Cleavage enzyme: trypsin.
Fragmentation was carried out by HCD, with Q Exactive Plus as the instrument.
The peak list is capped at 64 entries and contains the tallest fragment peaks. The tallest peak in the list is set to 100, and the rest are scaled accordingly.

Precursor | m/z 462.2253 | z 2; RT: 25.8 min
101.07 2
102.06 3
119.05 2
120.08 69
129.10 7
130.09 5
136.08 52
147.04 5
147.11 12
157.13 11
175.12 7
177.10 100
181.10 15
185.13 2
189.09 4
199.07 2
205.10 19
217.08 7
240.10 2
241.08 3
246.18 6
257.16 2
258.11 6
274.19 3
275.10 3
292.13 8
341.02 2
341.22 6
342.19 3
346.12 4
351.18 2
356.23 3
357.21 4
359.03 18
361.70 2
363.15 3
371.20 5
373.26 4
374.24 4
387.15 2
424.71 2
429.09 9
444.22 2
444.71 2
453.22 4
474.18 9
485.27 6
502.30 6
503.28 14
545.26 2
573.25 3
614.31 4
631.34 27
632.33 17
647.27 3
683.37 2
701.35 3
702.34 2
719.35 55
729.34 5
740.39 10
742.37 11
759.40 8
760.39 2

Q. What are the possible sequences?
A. {"GFSEEQVK": 0.99}

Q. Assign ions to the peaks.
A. a_2 177.10; F immonium 120.08; y_6 719.35; b_2 205.10; y_4 503.28; y_1 147.11; int SEEQ 474.18; b_3 292.13; y_1-H2O 129.10; int SE 217.08; y_2 246.18; y_4-H2O 485.27; int EQ 258.11; y_1-NH3 130.09; y_3-NH3 357.21; y_3 374.24; y_5-H2O 614.31; int SE-CO 189.09; precursor-H2O++ 453.22; int SEE 346.12; y_3-H2O 356.23; E immonium 102.06; y_6-H2O 701.35; int EQ-H2O 240.10; y_6-H2O++ 351.18; int EEQ 387.15; Q immonium 101.07; int SE-H2O 199.07; y_7-H2O++ 424.71

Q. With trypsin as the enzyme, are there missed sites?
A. Missed sites: 0.